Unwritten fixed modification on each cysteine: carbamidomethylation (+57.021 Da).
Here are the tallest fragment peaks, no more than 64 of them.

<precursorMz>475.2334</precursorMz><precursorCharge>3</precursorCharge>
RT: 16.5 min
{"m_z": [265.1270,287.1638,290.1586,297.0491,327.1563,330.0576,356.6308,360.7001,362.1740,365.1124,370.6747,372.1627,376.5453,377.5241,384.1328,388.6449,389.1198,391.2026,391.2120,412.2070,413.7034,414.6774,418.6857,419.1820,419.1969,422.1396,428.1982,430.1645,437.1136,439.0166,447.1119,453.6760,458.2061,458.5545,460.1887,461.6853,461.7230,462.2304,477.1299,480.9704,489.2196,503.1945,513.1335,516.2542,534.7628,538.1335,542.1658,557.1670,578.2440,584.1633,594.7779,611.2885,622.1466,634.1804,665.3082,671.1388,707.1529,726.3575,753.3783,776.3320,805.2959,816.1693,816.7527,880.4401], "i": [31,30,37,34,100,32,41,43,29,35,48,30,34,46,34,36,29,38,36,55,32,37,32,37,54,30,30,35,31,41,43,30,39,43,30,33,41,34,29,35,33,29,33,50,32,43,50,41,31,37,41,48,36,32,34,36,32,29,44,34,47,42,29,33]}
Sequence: no reliable match
Measured neutral mass: 1422.678 Da

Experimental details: Sample conditions: organism: Macaca fascicularis; material: sperm. The protease here was trypsin. MS instrument: timsTOF Pro.